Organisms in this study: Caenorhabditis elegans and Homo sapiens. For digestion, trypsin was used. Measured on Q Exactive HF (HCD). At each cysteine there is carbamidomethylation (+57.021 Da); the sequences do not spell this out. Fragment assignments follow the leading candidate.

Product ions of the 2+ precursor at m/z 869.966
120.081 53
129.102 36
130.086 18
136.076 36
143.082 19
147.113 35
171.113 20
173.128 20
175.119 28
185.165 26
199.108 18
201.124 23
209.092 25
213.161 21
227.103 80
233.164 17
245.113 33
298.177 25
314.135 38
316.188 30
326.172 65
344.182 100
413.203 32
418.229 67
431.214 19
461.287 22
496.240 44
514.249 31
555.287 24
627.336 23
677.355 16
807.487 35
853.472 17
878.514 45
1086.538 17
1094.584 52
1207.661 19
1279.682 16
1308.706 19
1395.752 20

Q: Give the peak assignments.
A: y1 +K at 147.11; y4 +PSS at 418.23; y5 +H at 555.29; y8 +PIL at 878.51; y10 +SE at 1094.58; y11 +I at 1207.66; y12 +T at 1308.71; y13 +S at 1395.75; b2 +[Acetyl]-TT at 245.11; b3 +V at 344.18; b4 +S at 431.21; y1-18 at 129.10; y1-17 at 130.09; b2-18 at 227.10; b3-18 at 326.17; b4-18 at 413.20; b5-18 at 514.25; b6-18 at 627.34; a3 at 316.19; internal TV-28 at 173.13; internal TV at 201.12; internal SEP at 314.14; internal PILH at 461.29

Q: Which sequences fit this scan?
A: [Acetyl]-TTVSTISEPILHPSSK (very strong, 99%)

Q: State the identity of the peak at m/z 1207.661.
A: The ion y11 accounts for m/z 1207.661: the last 11 residues (ISEPILHPSSK), charge 1+.

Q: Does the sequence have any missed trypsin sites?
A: None present.

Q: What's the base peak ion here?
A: The peak at m/z 344.182 is the ion b3, which here means the first 3 residues (TTV), charge 1+.